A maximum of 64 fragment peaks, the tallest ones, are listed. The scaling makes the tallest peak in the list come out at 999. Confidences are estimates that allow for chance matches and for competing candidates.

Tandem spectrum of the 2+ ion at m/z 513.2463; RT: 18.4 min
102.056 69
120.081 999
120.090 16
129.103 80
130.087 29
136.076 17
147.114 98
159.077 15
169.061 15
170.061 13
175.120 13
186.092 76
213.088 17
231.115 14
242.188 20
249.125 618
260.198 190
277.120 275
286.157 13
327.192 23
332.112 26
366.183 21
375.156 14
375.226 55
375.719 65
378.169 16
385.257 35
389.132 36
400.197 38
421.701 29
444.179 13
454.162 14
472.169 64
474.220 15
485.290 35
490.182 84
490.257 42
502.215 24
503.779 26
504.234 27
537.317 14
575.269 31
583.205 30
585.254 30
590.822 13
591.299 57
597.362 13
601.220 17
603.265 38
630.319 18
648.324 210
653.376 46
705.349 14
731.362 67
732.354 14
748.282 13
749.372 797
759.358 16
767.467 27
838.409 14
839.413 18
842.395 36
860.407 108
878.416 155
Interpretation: FETGTDDLK, 99%
Elemental formula: C44H68N10O18 | Theoretical neutral mass: 1024.4713 Da | Precursor mass error: +6.6 ppm | Explained intensity: 79% | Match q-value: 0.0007 | Source protein: Dissimilatory adenylylsulfate reductase beta subunit (SAMN02745219_03057, A0A1M6L4Y0) | Precursor neutral mass: 1024.478 Da | Peptide ends: one end was not made by the enzyme
Peak assignments:
102.056  Imm-E
120.081  Imm-F
129.103  y1-H2O
130.087  y1-NH3
147.114  y1
159.077  internal TG
242.188  y2-H2O
249.125  a2
260.198  y2
277.120  b2
332.112  internal TDD
366.183  y7-H2O++
375.156  internal TGTD
375.226  y3
378.169  b3
389.132  internal GTDD
490.257  y4
591.299  y5
630.319  y6-H2O
648.324  y6
731.362  y7-H2O
748.282  b7-H2O
749.372  y7
860.407  y8-H2O
878.416  y8

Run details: The origin of the sample is Desulfofundulus sp. TPOSR. The sample: strain: TPOSR (DSM 110707); genome: GCF_011393055.1; material: cells; treatment: methanol (20 mM) as electron donor; time: mid-exponential phase. The proteins were cleaved with trypsin. Fragmentation by HCD; spectra measured on Orbitrap Exploris 480.